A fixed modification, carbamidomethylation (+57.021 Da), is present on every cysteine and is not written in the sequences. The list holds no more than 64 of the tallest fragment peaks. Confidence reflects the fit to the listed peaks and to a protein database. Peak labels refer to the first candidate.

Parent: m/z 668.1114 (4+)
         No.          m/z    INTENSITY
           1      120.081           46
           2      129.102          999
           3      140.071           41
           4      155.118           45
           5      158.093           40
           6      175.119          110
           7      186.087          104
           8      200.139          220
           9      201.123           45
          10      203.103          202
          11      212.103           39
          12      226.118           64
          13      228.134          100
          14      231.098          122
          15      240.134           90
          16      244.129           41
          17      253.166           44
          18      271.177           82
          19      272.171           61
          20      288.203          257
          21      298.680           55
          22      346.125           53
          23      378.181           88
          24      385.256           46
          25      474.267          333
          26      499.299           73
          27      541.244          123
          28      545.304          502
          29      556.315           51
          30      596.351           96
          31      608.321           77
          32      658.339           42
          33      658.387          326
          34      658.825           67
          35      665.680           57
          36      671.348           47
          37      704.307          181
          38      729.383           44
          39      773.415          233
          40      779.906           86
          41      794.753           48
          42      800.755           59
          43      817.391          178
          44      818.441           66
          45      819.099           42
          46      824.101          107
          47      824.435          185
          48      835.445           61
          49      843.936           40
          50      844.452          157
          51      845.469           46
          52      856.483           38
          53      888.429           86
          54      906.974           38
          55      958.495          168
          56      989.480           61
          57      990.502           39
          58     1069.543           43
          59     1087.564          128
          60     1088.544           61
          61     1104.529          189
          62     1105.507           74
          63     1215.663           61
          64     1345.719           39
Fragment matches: y1 +R at 175.12, y2 +L at 288.20, y4 +GE at 474.27, y5 +A at 545.30, y6 +L at 658.39, y7 +D at 773.42, y8 +A at 844.45, y9 +N at 958.50, y11^2 +KE at 608.32, y13^2 +LE at 729.38, y14^2 +T at 779.91, y15^2 +Q at 843.94, y22^3 at 824.10, b2 +AK at 200.14, b3 +A at 271.18, b10^2 at 556.32, b18^3 at 671.35, b22^3 at 794.75, y1-NH3 at 158.09, b3-H2O at 253.17, internal-AN at 186.09, internal-NL at 228.13, internal-DK at 244.13, internal-KNKQ at 499.30, y22^3 iso1 at 824.44
ID: AKANLDKNKQTLEKENADLAGELR (confidence 99%)
Chemical formula: C112H193N35O40; Share of listed intensity explained: 47%; From protein: Myosin-11 (MYH11, P35749); Organism: Homo sapiens; Residues the ladder does not order: A1-K2, N4-K9, L12-E13, K14-E15, G21-E22

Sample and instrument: This one is from Homo sapiens. Experimental condition: clinical group: histologically normal; time: fetal; material: gut; extract: basic reversed-phase peptide fractionation; method: basic reversed-phase fractionation, LTQ Orbitrap Elite; fraction: 19. Peptides were generated by digestion with trypsin. Spectra were acquired by HCD fragmentation.